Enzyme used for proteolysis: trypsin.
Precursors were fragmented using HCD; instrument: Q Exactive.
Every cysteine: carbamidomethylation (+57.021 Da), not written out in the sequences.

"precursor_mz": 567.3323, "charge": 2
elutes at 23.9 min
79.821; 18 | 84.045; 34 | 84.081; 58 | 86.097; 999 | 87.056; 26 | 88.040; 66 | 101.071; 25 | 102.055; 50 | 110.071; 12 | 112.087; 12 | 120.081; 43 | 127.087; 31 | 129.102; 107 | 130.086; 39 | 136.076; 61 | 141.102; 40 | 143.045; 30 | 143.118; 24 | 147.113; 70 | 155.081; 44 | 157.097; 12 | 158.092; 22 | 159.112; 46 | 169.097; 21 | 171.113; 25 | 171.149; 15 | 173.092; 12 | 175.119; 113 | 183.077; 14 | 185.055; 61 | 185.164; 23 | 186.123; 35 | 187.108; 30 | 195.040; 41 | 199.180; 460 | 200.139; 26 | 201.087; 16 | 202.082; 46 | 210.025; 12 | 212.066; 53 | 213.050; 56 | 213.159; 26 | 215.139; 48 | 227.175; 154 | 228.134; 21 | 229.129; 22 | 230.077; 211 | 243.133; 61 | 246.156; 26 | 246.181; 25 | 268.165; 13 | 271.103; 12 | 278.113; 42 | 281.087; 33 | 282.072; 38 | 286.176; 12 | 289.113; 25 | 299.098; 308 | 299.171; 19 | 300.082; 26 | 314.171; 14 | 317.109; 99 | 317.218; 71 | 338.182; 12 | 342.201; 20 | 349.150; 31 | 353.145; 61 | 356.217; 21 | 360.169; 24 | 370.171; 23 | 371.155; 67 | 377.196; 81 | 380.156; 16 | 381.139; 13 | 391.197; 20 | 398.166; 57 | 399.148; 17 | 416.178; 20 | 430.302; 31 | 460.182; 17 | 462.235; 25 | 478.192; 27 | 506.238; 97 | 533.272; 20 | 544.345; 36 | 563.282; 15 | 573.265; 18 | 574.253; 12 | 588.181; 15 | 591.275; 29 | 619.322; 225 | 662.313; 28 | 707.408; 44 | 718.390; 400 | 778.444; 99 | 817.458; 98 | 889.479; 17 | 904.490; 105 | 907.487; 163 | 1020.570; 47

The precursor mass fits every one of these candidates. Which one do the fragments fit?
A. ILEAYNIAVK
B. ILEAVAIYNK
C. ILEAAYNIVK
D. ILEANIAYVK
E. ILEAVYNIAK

Result: A, ILEAYNIAVK. Matched b and y ions per candidate: 11 for A, 7 for B, 8 for C, 8 for D and 7 for E.

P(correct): 99%
Matched peaks: 84.045 = immonium E-H2O, 84.081 = immonium K-NH3, 86.097 = immonium L/I, 87.056 = immonium N, 102.055 = immonium E, 129.102 = y_1-H2O, 130.086 = y_1-NH3, 136.076 = immonium Y, 147.113 = y_1, 199.180 = a_2, 227.175 = b_2, 246.181 = y_2, 299.171 = internal NIA, 314.171 = internal LEA, 317.218 = y_3, 349.150 = internal AYN, 356.217 = b_3, 391.197 = internal YNI, 430.302 = y_4, 462.235 = internal AYNI, 478.192 = internal EAYN, 544.345 = y_5, 707.408 = y_6, 778.444 = y_7, 889.479 = y_8-H2O, 907.487 = y_8, 1020.570 = y_9